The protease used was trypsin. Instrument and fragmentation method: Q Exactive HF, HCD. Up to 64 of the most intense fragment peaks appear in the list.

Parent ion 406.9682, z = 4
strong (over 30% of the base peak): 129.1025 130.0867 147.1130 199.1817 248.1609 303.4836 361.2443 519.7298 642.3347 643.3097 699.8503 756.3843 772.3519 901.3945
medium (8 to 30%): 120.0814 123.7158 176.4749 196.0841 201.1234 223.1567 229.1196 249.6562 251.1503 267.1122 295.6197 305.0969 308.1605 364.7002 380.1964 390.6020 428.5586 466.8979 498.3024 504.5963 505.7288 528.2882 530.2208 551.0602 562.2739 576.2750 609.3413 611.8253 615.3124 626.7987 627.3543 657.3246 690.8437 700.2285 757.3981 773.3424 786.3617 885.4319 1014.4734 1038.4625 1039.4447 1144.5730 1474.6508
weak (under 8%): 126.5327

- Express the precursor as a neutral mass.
  Take the m/z, subtract 1.00728, multiply what remains by 4, and you get 1623.844 Da.

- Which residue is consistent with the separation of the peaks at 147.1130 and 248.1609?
  The spacing comes out at 101.0479. That corresponds to threonine (T), residue mass 101.0477.

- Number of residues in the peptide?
  Residue count: 13.

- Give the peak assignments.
  147.1130: y1 +K
248.1609: y2 +T
361.2443: y3 +L
498.3024: y4 +H
249.6562: y4 2+
642.3347: y10 2+
428.5586: y10 3+
699.8503: y11 2+ +D
466.8979: y11 3+
504.5963: y12 3+ +L
627.3543: b5
756.3843: b6 +E
129.1025: y1-H2O
130.0867: y1-NH3
690.8437: y11-H2O 2+
609.3413: b5-H2O
199.1817: a2
380.1964: int. EHL
530.2208: int. DERE

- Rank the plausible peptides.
  #1 ILDEREIEEHLTK (firm)

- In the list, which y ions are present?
  y1, y2, y3, y4, y10, y11 and y12.

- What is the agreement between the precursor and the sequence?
  By calculation the m/z is 406.9690, which means an error of -1.9 ppm.

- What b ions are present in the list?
  b5 and b6.

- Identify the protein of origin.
  Proteasome subunit alpha type-6 (Prosalpha1, Q9XZJ4), residues 227 to 239.